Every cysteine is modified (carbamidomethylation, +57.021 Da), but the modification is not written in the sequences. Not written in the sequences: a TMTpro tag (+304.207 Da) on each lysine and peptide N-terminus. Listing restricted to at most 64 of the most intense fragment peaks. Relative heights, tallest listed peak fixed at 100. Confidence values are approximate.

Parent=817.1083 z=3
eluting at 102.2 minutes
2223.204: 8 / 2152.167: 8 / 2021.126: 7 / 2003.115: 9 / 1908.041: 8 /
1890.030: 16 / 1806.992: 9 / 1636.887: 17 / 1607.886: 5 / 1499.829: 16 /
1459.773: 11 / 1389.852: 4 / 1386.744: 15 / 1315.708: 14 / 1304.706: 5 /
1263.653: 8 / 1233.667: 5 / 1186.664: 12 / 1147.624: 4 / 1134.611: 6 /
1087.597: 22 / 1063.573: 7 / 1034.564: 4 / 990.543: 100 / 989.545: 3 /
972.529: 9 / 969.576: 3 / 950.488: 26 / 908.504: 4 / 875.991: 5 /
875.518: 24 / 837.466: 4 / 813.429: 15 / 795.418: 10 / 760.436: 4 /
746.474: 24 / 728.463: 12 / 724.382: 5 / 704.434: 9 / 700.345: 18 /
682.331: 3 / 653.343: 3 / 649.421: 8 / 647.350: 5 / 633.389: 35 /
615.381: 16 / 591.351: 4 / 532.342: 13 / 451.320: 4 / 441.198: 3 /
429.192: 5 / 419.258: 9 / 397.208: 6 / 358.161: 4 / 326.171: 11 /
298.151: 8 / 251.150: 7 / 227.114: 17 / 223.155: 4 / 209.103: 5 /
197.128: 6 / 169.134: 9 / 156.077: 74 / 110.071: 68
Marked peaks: 990.543 is b6 | 156.077 is y1 | 110.071 is immonium H | 633.389 is b3 | 950.488 is y9 | 875.518 is b5 | 746.474 is b4 | 1087.597 is b7 | 700.345 is y7 | 227.114 is y2 | 1636.887 is b12 | 1499.829 is b11 | 615.381 is b3-H2O | 1890.030 is b15-H2O | 1386.744 is b10 | 813.429 is y8 | 1315.708 is b9 | 532.342 is b2 | 1186.664 is b8 | 728.463 is b4-H2O | 1459.773 is y14 | 326.171 is int. PVE | 795.418 is y8-H2O | 169.134 is int. PV-CO | 2003.115 is b16-H2O | 419.258 is b1 | 972.529 is b6-H2O | 1806.992 is b14 | 298.151 is y3 | 2223.204 is b18 | 2152.167 is b17 | 1908.041 is b15 | 1263.653 is y12 | 2021.126 is b16 | 251.150 is int. LH | 1063.573 is y10 | 1134.611 is y11 | 197.128 is int. PV | 397.208 is int. PVEA | 429.192 is y4 | 647.350 is int. PVEALH | 209.103 is y2-H2O | 223.155 is int. LH-CO | 358.161 is int. IED | 1147.624 is b19 2+ | 441.198 is int. EDPV | 682.331 is y7-H2O
Proposed sequence: NLTIEDPVEALHLGTLMAAH (0.99)
Modifications: only the fixed ones | Theoretical neutral mass: 2448.3007 Da | Precursor error: +1.0 ppm | Explained intensity: 90% | Bonds covered: 19 of 19 | Protein: Regulator of G-protein signaling 7 (Rgs7, P49803) | Location: 69-88 | Organism: Rattus norvegicus | Precursor neutral mass: 2448.303 Da

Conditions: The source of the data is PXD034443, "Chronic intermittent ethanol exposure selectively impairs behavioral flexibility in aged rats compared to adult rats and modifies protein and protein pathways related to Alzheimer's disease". Source organism: Rattus norvegicus. Experimental condition: material: hippocampus; time: young adult (8 weeks old at start); tmt mix: ethanol gavage and water gavage rats; fraction: 2. Proteins were digested with trypsin. Data were collected on Q Exactive HF.